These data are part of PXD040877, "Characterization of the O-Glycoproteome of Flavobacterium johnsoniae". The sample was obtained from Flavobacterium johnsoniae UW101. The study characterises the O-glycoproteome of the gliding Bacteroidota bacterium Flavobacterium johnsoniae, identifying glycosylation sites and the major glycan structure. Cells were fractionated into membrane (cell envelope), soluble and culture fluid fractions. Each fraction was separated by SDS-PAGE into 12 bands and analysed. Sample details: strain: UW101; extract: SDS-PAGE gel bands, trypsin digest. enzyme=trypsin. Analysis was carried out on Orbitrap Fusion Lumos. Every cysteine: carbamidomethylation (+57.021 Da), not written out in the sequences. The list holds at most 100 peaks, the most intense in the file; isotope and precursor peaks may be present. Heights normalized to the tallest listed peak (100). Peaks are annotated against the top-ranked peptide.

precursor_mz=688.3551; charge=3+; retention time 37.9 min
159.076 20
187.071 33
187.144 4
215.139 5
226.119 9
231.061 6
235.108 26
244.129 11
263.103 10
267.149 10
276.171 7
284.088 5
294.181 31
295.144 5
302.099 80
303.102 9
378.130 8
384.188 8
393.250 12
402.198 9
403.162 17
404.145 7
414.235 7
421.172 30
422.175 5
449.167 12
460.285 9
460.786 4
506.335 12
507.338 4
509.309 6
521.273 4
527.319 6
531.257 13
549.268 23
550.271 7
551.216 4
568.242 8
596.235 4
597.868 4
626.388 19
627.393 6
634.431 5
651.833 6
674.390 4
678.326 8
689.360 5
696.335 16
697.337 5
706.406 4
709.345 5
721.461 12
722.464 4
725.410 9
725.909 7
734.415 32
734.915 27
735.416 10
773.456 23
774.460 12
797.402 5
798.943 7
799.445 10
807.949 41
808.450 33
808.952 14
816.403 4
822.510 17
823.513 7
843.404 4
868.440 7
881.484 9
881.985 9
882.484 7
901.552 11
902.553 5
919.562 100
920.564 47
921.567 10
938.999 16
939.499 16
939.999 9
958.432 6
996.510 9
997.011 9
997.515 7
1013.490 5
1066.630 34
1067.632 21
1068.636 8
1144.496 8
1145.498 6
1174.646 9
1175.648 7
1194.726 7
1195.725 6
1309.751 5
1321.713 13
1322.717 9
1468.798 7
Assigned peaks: y2 +FK at 294.181, y3 +V at 393.250, y4 +L at 506.335, y5 +K at 634.431, y6 +S at 721.461, y7 +T at 822.510, y8 +P at 919.562, y8²⁺ at 460.285, y9 +F at 1066.630, y10 +K at 1194.726, y10²⁺ at 597.868, y11 +D at 1309.751, y13²⁺ +GT at 734.415, y14²⁺ +F at 807.949, y15²⁺ +F at 881.484, y16²⁺ +D at 938.999, y17²⁺ +D at 996.510, b2 +AD at 187.071, b3 +D at 302.099, b4 +F at 449.167, b5 +F at 596.235, b10 at 1144.496, y2-H2O at 276.171, y8-H2O at 901.552, y13-H2O²⁺ at 725.410, y14-H2O²⁺ at 798.943, b3-H2O at 284.088, a2 at 159.076, a4 at 421.172, a5 at 568.242, internal-DD at 231.061, internal-DF-CO at 235.108, internal-DK at 244.129, internal-DF at 263.103, internal-FF-CO at 267.149, internal-FF at 295.144, internal-DDF at 378.130, internal-GTDK at 402.198, internal-PTSK at 414.235, internal-PTSKL at 527.319, internal-PTSKLV at 626.388, b3 iso1 at 303.102, a4 iso1 at 422.175, y8²⁺ iso1 at 460.786, y4 iso1 at 507.338, internal-PTSKLV iso1 at 627.393, y6 iso1 at 722.464, y13-H2O²⁺ iso1 at 725.909, y13²⁺ iso1 at 734.915, y13²⁺ iso2 at 735.416, y14-H2O²⁺ iso1 at 799.445, y14²⁺ iso1 at 808.450, y14²⁺ iso2 at 808.952, y7 iso1 at 823.513, y15²⁺ iso1 at 881.985, y15²⁺ iso2 at 882.484, y8-H2O iso1 at 902.553, y8 iso1 at 920.564, y8 iso2 at 921.567, y16²⁺ iso1 at 939.499, y16²⁺ iso2 at 939.999, y17²⁺ iso1 at 997.011, y17²⁺ iso2 at 997.515, y9 iso1 at 1067.632, y9 iso2 at 1068.636, b10 iso1 at 1145.498, y10 iso1 at 1195.725
Possible peptides:
  ADDFFGTDKFPTSKLVFK	secure
Modifications: none
Molecular formula: C98H143N21O28
Monoisotopic mass: 2062.0411 Da
Intensity explained: 79%
Bond coverage: 15 of 17
Organism: Flavobacterium johnsoniae
Measured neutral mass: 2062.043 Da